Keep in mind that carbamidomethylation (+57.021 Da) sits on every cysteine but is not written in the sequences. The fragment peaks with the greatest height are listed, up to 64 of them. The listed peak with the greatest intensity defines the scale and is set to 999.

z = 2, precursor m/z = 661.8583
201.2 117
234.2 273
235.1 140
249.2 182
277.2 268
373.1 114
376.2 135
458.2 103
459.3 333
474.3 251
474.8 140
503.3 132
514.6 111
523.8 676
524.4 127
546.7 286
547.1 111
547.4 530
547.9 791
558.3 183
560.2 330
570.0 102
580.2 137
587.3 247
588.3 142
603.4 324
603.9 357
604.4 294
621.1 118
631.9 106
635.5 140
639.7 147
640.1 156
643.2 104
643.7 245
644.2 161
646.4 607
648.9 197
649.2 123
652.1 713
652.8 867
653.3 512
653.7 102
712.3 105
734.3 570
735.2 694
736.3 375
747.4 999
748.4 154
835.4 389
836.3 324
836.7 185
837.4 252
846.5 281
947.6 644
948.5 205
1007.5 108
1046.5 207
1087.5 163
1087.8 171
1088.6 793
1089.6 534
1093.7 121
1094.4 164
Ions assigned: 646.4 [y6] | 747.4 [y7] | 846.5 [y8] | 947.6 [y9] | 474.3 [y9^2+] | 1046.5 [y10] | 523.8 [y10^2+] | 277.2 [b2] | 376.2 [b3] | 734.3 [b7] | 458.2 [y4-NH3] | 459.3 [b4-H2O] | 558.3 [b5-H2O] | 249.2 [a2] | 652.8 [precursor-H2O^2+] | 748.4 [y7 isotope] | 948.5 [y9 isotope]
Rank 1: YLVTVTGNDGKR - very high, 99%
Mods: none
Chemical formula: C57H95N17O19
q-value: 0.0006
Order not shown by the fragments: Y1-L2, N8-R12

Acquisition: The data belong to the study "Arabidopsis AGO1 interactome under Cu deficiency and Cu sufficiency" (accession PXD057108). The specimen is from Arabidopsis thaliana. Seedlings grown 12 days on Cu-sufficient or Cu-deficient plates; TST-AGO1 complexes purified on Strep-Tactin XT; short SDS-PAGE, in-gel trypsin digestion, C18 desalting; nanoLC C18 60 min gradient, Orbitrap Fusion positive DDA Top50 with CID ion-trap MS/MS. Digested with trypsin. Fragmentation was carried out by CID, with Orbitrap Fusion as the instrument. Fragment tolerance: 0.5 m/z.